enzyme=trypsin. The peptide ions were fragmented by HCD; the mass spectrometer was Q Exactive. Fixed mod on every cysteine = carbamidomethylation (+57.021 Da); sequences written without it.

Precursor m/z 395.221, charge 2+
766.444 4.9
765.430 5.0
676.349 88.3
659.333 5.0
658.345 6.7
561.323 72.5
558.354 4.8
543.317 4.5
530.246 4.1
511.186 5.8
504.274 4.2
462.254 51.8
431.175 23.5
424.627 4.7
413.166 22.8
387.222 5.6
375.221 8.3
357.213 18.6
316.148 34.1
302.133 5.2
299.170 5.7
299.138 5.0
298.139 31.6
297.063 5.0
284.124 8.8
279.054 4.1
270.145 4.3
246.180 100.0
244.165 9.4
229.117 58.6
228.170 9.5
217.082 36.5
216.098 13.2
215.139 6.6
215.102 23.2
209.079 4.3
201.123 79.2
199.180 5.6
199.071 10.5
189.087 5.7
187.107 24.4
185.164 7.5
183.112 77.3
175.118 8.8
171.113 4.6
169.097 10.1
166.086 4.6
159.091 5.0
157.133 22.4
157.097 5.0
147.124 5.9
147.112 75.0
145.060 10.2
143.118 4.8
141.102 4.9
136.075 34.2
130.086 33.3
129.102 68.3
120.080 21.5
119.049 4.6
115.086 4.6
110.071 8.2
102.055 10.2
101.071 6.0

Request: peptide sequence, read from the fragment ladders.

Neutral precursor mass: 788.427 Da, from m/z 395.221 at charge 2+.

Series: y; read from: C-terminus; start: water plus a proton (19.018):
y1 147.112: +128.094 = K
y2 246.180: +99.068 = V
y3 375.221: +129.041 = E
y4 462.254: +87.033 = S
y5 561.323: +99.069 = V
y6 676.349: +115.026 = D
Difference between MH+ and the last y ion: 113.09 = L/I

Result: LDVSEVK, 788.428 Da (calculated). The steps do not tell L from I, so the letters chosen there are not shown by the ladders.

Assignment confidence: 0.99
Assignments:
y1+	147.112
y2+	246.180
y3+	375.221
y4+	462.254
y5+	561.323
y6+	676.349
b2+	229.117
y1-H2O+	129.102
y1-NH3+	130.086
y2-H2O+	228.170
y3-H2O+	357.213
y6-H2O+	658.345
a2+	201.123
internal-VS-H2O	169.097
internal-VS	187.107
internal-SE-CO	189.087
internal-SE-H2O	199.071
internal-DV	215.102
internal-SE	217.082
internal-DVS-H2O	284.124
internal-VSE-H2O	298.139
internal-DVS	302.133
internal-VSE	316.148
internal-DVSE	431.175
immonium E	102.055